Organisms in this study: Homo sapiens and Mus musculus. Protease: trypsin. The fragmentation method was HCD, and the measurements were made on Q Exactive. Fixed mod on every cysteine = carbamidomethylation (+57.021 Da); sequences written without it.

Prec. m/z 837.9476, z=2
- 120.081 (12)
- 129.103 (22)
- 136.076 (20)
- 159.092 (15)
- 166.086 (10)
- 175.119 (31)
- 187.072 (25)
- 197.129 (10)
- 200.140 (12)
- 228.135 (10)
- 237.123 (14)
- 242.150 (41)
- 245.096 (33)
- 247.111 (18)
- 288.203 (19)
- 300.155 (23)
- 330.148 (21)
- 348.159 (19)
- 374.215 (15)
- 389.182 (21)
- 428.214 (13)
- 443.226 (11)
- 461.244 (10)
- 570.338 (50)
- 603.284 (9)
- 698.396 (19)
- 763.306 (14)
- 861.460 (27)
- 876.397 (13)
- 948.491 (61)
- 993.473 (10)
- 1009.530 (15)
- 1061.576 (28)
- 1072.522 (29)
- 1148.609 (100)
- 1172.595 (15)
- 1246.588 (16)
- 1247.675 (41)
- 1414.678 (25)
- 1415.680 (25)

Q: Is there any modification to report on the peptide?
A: No, none.

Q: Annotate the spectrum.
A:
* 136.076 = immonium Y
* 175.119 = y1
* 187.072 = b2
* 197.129 = int PV
* 200.140 = int QV-CO
* 228.135 = int QV
* 242.150 = int LQ
* 300.155 = b3
* 374.215 = y3
* 389.182 = int YQP
* 428.214 = b4
* 570.338 = y5
* 698.396 = y6
* 861.460 = y7
* 948.491 = y8
* 1061.576 = y9
* 1148.609 = y10
* 1247.675 = y11

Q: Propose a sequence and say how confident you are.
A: GELQVSLSYQPVAQR
Probability: 99%
Alternative assignments: n/a
Further peaks fit a co-eluting peptide: VM(+15.99)TIPYQPM(+15.99)PASSPVICAGGQDR, 3+, precursor 836.40. Ions: b2 247.111, b3 348.159, b4 461.244, y6 603.284, y8 876.397, y10 1072.522, y12 1246.588, y14 1414.678